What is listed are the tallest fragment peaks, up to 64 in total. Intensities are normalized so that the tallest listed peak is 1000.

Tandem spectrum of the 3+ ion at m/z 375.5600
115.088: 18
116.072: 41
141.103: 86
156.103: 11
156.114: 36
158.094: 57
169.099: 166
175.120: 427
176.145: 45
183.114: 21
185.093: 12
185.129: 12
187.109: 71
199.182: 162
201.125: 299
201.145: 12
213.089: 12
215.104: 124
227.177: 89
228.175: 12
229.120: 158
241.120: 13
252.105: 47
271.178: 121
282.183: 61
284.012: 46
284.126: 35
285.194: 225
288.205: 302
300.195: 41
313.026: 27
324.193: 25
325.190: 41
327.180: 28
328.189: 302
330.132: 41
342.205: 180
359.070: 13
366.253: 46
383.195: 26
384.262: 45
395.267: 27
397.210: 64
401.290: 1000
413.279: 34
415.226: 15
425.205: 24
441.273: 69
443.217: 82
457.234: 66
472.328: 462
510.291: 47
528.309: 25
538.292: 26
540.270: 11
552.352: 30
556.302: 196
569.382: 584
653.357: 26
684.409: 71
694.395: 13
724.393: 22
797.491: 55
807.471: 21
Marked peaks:
int PA-28 141.103
y1-17 158.094
int PA 169.099
y1 175.120
int DP-28 185.093
int AL 185.129
a2 187.109
int IL-28 199.182
int DI-28 201.125
int DP 213.089
b2 215.104
int IL 227.177
int DI 229.120
y2-17 271.178
int PAL 282.183
int DPA 284.126
y5(2+) 285.194
y2 288.205
a3 300.195
b3 328.189
int DIL 342.205
y3-17 384.262
int PALL 395.267
int LDPA 397.210
y3 401.290
a4 413.279
b4 441.273
int DILD 457.234
y4 472.328
a5 528.309
b5-18 538.292
y5-17 552.352
b5 556.302
y5 569.382
b6 653.357
y6 684.409
b7 724.393
y7 797.491
Match: VDILDPALLR (secure, 99%)
Modifications: none; Precursor error: -1.7 ppm; Share of listed intensity explained: 88%; Source protein: 26S proteasome regulatory subunit 6A (PSMC3, P17980); Location: 335-344; Organism: Homo sapiens; Precursor neutral mass: 1123.658 Da; Residues whose order the peaks leave open: V1-D2

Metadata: Sample organism: Homo sapiens. Digestion protease: trypsin. The data were collected using HCD fragmentation.